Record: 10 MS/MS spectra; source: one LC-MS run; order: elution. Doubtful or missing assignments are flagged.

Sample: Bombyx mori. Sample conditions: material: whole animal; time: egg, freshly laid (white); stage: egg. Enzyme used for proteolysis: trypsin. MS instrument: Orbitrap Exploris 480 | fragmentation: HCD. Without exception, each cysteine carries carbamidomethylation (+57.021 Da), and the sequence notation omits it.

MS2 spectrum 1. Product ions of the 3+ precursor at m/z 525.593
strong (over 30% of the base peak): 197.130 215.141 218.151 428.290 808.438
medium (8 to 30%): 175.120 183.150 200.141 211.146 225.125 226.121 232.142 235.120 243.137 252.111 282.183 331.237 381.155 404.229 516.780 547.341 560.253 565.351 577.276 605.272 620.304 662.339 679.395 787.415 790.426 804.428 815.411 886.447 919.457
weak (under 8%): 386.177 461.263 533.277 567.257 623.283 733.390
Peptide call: KNT[Formyl]FHDAISETQR
Est. probability: 0.55
Lower-ranked matches: K[Formyl]NTFHDAISETQR (0.10)
Too few site-determining ions to place the modification firmly.
Labelled peaks for the first candidate: 175.120 y1, 226.121 b2-NH3, 386.177 b6 2+, 404.229 y3, 533.277 y4, 577.276 b10-H2O 2+, 620.304 y5, 733.390 y6, 804.428 y7, 919.457 y8

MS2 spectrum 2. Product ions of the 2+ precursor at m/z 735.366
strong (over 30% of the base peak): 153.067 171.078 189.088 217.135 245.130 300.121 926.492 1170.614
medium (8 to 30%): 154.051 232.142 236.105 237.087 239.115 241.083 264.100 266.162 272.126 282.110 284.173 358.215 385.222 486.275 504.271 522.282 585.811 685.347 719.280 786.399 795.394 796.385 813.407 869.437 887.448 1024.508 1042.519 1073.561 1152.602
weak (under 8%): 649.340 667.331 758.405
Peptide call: [Acetyl]-EQPFLQYHTHK
Est. probability: 0.85
Labelled peaks: 217.135 int(PF-CO), 239.115 int(HT), 245.130 int(PF), 266.162 y2-H2O, 272.126 a2, 282.110 b2-H2O, 284.173 y2, 300.121 b2, 358.215 int(PFL), 385.222 y3, 486.275 int(QPFL), 504.271 y4-H2O, 522.282 y4, 585.811 y9 2+, 649.340 int(PFLQY), 667.331 y5-H2O, 685.347 y5, 786.399 int(PFLQYH), 795.394 y6-H2O, 796.385 y6-NH3, 813.407 y6, 926.492 y7, 1073.561 y8, 1152.602 y9-H2O, 1170.614 y9

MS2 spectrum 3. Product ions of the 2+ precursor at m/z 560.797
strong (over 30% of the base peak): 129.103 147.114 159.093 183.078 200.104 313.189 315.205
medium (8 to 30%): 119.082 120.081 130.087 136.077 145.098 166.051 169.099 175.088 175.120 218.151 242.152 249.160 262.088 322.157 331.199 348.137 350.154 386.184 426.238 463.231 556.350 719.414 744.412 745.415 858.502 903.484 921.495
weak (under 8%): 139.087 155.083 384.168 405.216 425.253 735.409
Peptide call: AQW[Oxidation]YLQPAK
Est. probability: 0.75
Labelled peaks: 129.103 y1-H2O, 130.087 y1-NH3, 136.077 Imm-Y, 147.114 y1, 159.093 Imm-W, 169.099 int(PA), 183.078 b2-NH3, 200.104 b2, 218.151 y2, 242.152 int(LQ), 315.205 y3, 384.168 b3-H2O, 405.216 int(YLQ), 425.253 y4-H2O, 426.238 y4-NH3, 556.350 y5, 719.414 y6, 921.495 y7

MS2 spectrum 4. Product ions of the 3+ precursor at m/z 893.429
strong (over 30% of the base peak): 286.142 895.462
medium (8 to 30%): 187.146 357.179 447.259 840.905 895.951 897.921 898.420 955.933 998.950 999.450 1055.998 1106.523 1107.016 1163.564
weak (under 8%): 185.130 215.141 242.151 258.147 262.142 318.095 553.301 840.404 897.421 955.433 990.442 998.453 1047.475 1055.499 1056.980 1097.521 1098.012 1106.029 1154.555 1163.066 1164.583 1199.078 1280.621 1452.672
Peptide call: DGLALTLSN[Deamidated]DVQGDDGRPAYGDGKDK
Est. probability: 0.20
Lower-ranked matches: DGLALTLSNDVQ[Deamidated]GDDGRPAYGDGKDK (0.10); DGLALTLSNDVQGDDGR[Deamidated]PAYGDGKDK (0.10)
Too few site-determining ions to place the modification firmly.
Labelled peaks for the first candidate: 242.151 int(GLA), 258.147 a3, 262.142 y2, 286.142 b3, 318.095 int(SN[Deamidated]D), 357.179 b4, 447.259 y4, 553.301 b6-H2O

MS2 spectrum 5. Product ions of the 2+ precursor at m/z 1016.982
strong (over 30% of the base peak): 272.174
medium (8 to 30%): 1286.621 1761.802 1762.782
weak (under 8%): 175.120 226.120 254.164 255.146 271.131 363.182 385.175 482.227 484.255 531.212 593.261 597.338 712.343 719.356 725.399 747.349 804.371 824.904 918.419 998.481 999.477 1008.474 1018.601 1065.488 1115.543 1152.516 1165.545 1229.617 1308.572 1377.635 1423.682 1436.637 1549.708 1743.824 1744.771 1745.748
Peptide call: [Formyl]-LENPQHGNFNEQLPDPR
Est. probability: 0.85
Labelled peaks: 175.120 y1, 226.120 int(PQ), 254.164 y2-H2O, 255.146 y2-NH3, 271.131 b2, 272.174 y2, 363.182 int(PQH), 385.175 b3, 482.227 b4, 484.255 y4, 593.261 b5-NH3, 597.338 y5, 712.343 y12 2+, 719.356 a6, 725.399 y6, 747.349 b6, 804.371 b7, 824.904 y14 2+, 918.419 b8, 1008.474 parent-NH3 2+, 1065.488 b9, 1115.543 y9, 1286.621 y11, 1308.572 b11, 1423.682 y12, 1436.637 b12, 1549.708 b13, 1744.771 b15-NH3, 1761.802 b15

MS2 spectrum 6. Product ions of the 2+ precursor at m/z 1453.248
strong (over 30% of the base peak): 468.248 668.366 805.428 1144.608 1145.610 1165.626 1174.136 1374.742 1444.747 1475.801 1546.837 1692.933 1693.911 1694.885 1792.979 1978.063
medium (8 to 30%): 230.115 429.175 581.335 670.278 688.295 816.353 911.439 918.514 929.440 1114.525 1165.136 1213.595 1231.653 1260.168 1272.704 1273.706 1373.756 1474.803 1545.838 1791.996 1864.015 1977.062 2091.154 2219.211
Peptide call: SATQGN[Deamidated]QQINAVFATTKPEIHSLSFSK
Est. probability: 0.45
Lower-ranked matches: SATQGNQ[Deamidated]QINAVFATTKPEIHSLSFSK (0.30); SATQ[Deamidated]GNQQINAVFATTKPEIHSLSFSK (0.15)
Too few site-determining ions to place the modification firmly.
Labelled peaks for the first candidate: 230.115 int(TQ), 429.175 int(QGN[Deamidated]Q), 468.248 y4, 581.335 y5, 668.366 y6, 670.278 b7-H2O, 688.295 b7, 805.428 y7, 816.353 b8, 911.439 b9-H2O, 918.514 y8, 929.440 b9, 1114.525 b11, 1144.608 y10, 1145.610 y10 isotope, 1213.595 b12, 1272.704 y11, 1273.706 y11 isotope, 1373.756 y12, 1444.747 parent-NH3 2+, 1474.803 y13, 1475.801 y13 isotope, 1545.838 y14, 1546.837 y14 isotope, 1791.996 y16, 1977.062 y18

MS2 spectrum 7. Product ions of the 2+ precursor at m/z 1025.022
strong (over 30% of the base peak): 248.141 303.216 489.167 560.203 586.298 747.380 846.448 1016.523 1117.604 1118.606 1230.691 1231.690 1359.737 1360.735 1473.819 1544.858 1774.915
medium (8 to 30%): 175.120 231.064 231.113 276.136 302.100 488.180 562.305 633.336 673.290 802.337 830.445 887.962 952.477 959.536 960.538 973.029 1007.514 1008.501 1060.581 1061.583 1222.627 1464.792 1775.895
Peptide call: QFN[Deamidated]DALELGTIVNASGDRK
Est. probability: 0.80
Labelled peaks: 231.064 int(N[Deamidated]D), 248.141 a2, 276.136 b2, 302.100 int(N[Deamidated]DA), 303.216 y2, 488.180 b4-H2O, 489.167 b4-NH3, 560.203 b5-NH3, 633.336 y6, 673.290 b6-NH3, 747.380 y7, 802.337 b7-NH3, 846.448 y8, 952.477 y18-NH3 2+, 959.536 y9, 960.538 y9 isotope, 1060.581 y10, 1061.583 y10 isotope, 1117.604 y11, 1230.691 y12, 1359.737 y13

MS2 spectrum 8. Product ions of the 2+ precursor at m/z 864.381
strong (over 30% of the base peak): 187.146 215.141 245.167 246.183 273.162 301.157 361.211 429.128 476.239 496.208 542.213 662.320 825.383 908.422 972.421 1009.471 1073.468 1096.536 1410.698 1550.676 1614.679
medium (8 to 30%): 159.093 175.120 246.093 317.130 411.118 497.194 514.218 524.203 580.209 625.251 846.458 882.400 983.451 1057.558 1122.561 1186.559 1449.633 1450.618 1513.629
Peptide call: ITD[Dehydrated]DDLTM[Oxidation]YWDDVK
Est. probability: 0.30
Lower-ranked matches: ITDDD[Dehydrated]LTM[Oxidation]YWDDVK (0.30); ITDD[Dehydrated]DLTM[Oxidation]YWDDVK (0.30)
Too few site-determining ions to place the modification firmly.
Labelled peaks for the first candidate: 159.093 Imm-W, 187.146 a2, 215.141 b2, 246.183 y2, 361.211 y3, 429.128 int(TD[Dehydrated]DD), 476.239 y4, 514.218 a5, 524.203 b5-H2O, 542.213 b5, 580.209 int(YWDD), 662.320 y5, 825.383 y6, 908.422 y7-CH4SO, 972.421 y7, 1009.471 y8-CH4SO, 1073.468 y8, 1122.561 y9-CH4SO, 1186.559 y9, 1449.633 y12-CH4SO, 1513.629 y12, 1550.676 y13-CH4SO, 1614.679 y13

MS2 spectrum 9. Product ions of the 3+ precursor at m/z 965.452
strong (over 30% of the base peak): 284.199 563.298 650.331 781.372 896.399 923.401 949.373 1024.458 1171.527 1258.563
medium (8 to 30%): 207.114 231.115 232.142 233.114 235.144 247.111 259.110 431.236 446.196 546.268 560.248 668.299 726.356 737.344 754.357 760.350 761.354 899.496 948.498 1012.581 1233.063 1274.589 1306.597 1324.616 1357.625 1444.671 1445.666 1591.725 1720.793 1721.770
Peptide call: AIVM[Oxidation]AH[Oxidation]APDHVEFSVSFQDMSPQYR
Est. probability: 0.65
Labelled peaks: 247.111 int(VM[Oxidation]), 284.199 b3, 431.236 b4, 546.268 y4-NH3, 563.298 y4, 650.331 y5, 781.372 y6, 896.399 y7, 1024.458 y8, 1171.527 y9, 1258.563 y10, 1357.625 y11, 1444.671 y12, 1445.666 y12 isotope, 1591.725 y13, 1720.793 y14

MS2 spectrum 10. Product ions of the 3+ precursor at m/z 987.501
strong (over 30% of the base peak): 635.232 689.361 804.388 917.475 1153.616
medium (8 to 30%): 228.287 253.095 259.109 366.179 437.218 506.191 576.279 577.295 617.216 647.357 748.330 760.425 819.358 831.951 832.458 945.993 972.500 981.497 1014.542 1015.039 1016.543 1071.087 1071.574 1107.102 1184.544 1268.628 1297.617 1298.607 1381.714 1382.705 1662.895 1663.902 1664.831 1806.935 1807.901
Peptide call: none found